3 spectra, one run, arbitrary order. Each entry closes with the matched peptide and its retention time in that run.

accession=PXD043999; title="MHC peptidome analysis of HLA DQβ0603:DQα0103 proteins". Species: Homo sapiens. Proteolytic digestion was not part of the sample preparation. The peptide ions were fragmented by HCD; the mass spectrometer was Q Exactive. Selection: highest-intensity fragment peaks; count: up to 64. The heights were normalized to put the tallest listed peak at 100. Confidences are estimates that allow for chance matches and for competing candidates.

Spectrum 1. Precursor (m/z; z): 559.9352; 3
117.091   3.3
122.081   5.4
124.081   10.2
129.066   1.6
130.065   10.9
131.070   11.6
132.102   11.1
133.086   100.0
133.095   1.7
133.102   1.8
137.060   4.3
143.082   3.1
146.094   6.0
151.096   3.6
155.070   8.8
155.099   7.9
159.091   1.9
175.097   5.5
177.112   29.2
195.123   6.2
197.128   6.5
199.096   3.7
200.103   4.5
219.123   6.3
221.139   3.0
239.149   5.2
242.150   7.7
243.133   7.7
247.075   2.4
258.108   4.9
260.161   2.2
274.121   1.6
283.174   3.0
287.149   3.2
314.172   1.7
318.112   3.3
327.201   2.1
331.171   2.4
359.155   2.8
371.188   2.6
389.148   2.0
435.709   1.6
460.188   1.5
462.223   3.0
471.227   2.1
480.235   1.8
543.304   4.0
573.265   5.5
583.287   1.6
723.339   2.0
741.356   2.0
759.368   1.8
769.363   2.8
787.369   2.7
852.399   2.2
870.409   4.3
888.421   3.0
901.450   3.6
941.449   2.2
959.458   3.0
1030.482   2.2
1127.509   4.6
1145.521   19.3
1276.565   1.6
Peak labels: 132.102 [y1 +I]; 260.161 [y2 +Q]; 787.369 [b6]; 888.421 [b7 +T]; 959.458 [b8 +A]; 480.235 [b8++]; 1145.521 [b10 +AD]; 573.265 [b10++]; 1276.565 [b11 +M]; 242.150 [y2-H2O]; 243.133 [y2-NH3]; 314.172 [y3-NH3]; 583.287 [b5-H2O]; 769.363 [b6-H2O]; 870.409 [b7-H2O]; 435.709 [b7-H2O++]; 941.449 [b8-H2O]; 471.227 [b8-H2O++]; 1127.509 [b10-H2O]; 258.108 [internal AAD]; 274.121 [internal MAA]; 318.112 [internal ADM]; 359.155 [internal TAAD]; 389.148 [internal AADM]; 543.304 [internal LRSW]; 159.091 [W immonium]
Ranking: {"EDLRSWTAADMAAQI": 0.99}
Elution time: 77.1 minutes

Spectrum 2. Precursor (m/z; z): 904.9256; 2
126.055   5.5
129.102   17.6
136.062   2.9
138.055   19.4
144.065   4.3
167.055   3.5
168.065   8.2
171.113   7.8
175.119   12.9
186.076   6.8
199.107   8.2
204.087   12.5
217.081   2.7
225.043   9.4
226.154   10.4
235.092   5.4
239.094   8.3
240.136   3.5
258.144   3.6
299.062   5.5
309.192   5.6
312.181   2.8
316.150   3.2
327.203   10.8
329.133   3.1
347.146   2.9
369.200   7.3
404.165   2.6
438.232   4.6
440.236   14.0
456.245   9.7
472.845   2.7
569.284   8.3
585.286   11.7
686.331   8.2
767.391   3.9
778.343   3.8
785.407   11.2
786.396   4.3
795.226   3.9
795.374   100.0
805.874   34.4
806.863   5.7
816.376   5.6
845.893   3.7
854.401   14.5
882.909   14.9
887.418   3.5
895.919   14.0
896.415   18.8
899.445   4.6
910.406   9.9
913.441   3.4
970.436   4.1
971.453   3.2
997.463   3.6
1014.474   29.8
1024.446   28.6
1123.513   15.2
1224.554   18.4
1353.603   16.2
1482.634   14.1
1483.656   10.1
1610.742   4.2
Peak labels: 175.119 [y1 +R]; 312.181 [y2 +H]; 369.200 [y3 +G]; 440.236 [y4 +A]; 569.284 [y5 +E]; 795.374 [y7 +PE]; 910.406 [y8 +D]; 1024.446 [y9 +N]; 1123.513 [y10 +V]; 1224.554 [y11 +T]; 1353.603 [y12 +E]; 1482.634 [y13 +E]; 1610.742 [y14 +K]; 805.874 [y14++]; 854.401 [y15++ +P]; 199.107 [b2 +TP]; 327.203 [b3 +K]; 456.245 [b4 +E]; 585.286 [b5 +E]; 686.331 [b6 +T]; 785.407 [b7 +V]; 899.445 [b8 +N]; 1014.474 [b9 +D]; 778.343 [y7-NH3]; 845.893 [y15-NH3++]; 309.192 [b3-H2O]; 438.232 [b4-H2O]; 767.391 [b7-H2O]; 171.113 [a2]; 895.919 [parent-H2O++]; 896.415 [parent-NH3++]; 226.154 [internal PK]; 240.136 [internal KE-H2O]; 258.144 [internal KE]
Ranking: {"TPKEETVNDPEEAGHR": 0.99}
Elution time: 27.8 minutes

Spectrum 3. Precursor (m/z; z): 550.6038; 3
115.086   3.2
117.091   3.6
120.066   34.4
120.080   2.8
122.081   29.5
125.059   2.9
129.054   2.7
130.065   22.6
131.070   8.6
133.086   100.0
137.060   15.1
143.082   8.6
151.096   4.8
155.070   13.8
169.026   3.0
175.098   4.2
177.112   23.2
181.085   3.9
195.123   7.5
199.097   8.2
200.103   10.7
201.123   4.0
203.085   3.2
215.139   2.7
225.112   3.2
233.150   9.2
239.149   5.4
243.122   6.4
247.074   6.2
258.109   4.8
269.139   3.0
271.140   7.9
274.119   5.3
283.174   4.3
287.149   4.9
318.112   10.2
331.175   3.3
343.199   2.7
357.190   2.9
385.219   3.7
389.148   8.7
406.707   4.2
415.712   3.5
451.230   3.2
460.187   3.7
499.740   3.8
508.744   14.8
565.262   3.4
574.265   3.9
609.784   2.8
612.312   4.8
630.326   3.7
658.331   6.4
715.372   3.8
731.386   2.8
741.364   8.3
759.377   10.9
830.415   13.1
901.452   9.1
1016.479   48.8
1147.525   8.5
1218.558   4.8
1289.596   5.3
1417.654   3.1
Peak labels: 120.066 [y1 +T]; 233.150 [y2 +I]; 385.219 [b3 +DLR]; 658.331 [b5 +SW]; 759.377 [b6 +T]; 830.415 [b7 +A]; 415.712 [b7++]; 901.452 [b8 +A]; 451.230 [b8++]; 1016.479 [b9 +D]; 508.744 [b9++]; 1147.525 [b10 +M]; 574.265 [b10++]; 1218.558 [b11 +A]; 609.784 [b11++]; 1289.596 [b12 +A]; 1417.654 [b13 +Q]; 215.139 [y2-H2O]; 343.199 [y3-H2O]; 741.364 [b6-H2O]; 406.707 [b7-H2O++]; 499.740 [b9-H2O++]; 565.262 [b10-H2O++]; 201.123 [a2]; 731.386 [a6]; 258.109 [internal AAD]; 271.140 [internal AAQ]; 318.112 [internal ADM]; 389.148 [internal AADM]
Ranking: {"DLRSWTAADMAAQIT": 0.99}
Elution time: 76.5 minutes